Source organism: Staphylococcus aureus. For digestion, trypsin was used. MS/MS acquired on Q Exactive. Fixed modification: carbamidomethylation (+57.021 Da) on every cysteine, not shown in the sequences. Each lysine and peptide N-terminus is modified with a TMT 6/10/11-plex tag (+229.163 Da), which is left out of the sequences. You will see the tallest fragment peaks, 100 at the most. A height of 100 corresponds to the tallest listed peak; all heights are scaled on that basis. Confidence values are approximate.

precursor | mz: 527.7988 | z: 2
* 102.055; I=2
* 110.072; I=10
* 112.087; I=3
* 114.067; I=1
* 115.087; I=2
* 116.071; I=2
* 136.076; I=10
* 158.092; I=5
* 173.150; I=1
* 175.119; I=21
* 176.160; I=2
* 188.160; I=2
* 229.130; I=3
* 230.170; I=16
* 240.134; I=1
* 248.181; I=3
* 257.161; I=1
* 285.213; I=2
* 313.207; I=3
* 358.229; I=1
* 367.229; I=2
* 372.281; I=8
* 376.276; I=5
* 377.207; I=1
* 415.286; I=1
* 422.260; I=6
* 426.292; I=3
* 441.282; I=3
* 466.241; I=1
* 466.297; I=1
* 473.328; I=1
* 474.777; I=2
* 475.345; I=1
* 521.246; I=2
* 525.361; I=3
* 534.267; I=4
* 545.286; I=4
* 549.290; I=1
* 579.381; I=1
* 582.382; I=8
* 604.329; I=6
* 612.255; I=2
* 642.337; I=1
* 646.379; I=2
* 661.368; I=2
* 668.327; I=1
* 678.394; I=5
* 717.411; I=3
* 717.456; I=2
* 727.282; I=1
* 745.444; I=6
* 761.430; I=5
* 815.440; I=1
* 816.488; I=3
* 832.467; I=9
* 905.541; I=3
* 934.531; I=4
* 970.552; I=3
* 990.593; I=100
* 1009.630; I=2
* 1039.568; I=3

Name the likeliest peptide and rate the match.
1. M(ox)IVGYAR, 99%

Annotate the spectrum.
* 112.087 = immonium R-NH3
* 136.076 = immonium Y
* 158.092 = y(1)-NH3
* 175.119 = y(1)
* 229.130 = y(2)-NH3
* 230.170 = cleaved tag
* 377.207 = b(1)
* 426.292 = b(2)-CH4SO
* 466.241 = y(4)
* 525.361 = b(3)-CH4SO
* 582.382 = b(4)-CH4SO
* 646.379 = b(4)
* 661.368 = y(6)-NH3
* 678.394 = y(6)
* 745.444 = b(5)-CH4SO
* 816.488 = b(6)-CH4SO

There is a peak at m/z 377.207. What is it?
mz=377.207; ion=b(1); description=the first residue (M), charge 1+

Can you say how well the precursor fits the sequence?
Error -1.3 ppm vs. calculated m/z 527.7995.

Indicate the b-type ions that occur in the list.
b1 and b4.